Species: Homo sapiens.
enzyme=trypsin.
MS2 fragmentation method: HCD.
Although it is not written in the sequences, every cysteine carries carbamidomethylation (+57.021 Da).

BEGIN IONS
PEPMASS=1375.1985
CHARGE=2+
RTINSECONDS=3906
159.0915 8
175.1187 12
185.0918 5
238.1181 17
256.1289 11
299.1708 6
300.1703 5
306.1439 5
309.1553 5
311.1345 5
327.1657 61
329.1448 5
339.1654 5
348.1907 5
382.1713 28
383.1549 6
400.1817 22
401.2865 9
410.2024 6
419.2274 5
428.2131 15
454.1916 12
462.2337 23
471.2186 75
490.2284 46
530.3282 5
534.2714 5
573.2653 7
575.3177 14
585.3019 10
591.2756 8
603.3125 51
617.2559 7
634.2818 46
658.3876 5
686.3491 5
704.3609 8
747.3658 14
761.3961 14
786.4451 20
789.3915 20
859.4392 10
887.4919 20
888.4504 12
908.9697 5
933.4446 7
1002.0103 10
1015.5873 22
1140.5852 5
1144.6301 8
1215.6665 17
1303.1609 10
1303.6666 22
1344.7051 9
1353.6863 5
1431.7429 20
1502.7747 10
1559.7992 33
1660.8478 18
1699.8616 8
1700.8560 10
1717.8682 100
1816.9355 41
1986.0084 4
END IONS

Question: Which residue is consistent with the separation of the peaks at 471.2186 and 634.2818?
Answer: Observed 163.0632, residue mass 163.0633, matched to tyrosine (Y).

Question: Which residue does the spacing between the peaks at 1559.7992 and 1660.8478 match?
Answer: The gap amounts to 101.0486; the matching residue is threonine (T) at residue mass 101.0477.

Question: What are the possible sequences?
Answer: (carb)-TPSAAYLWVGTGASEAEKTGAQELLR
Match confidence: secure

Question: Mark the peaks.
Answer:
* 159.09 = Imm-W
* 175.12 = y1
* 185.09 = int PS
* 238.12 = int PSA-H2O
* 256.13 = int PSA
* 300.17 = int LW
* 306.14 = int AAY
* 311.13 = b3-H2O
* 327.17 = int PSAA
* 329.14 = b3
* 348.19 = int AYL
* 382.17 = b4-H2O
* 400.18 = b4
* 401.29 = y3
* 419.23 = int AAYL
* 471.22 = b5
* 490.23 = int PSAAY
* 530.33 = y4
* 534.27 = int AYLW
* 603.31 = int PSAAYL
* 634.28 = b6
* 658.39 = y5
* 747.37 = b7
* 786.45 = y7
* 859.44 = y17++
* 887.49 = y8
* 908.97 = y18++
* 933.44 = b8
* 1002.01 = y19++
* 1015.59 = y9
* 1144.63 = y10
* 1215.67 = y11
* 1303.16 = y25++
* 1303.67 = y25++ iso1
* 1344.71 = y12
* 1431.74 = y13
* 1502.77 = y14
* 1559.80 = y15
* 1660.85 = y16
* 1699.86 = y17-H2O
* 1700.86 = y17-NH3
* 1717.87 = y17
* 1816.94 = y18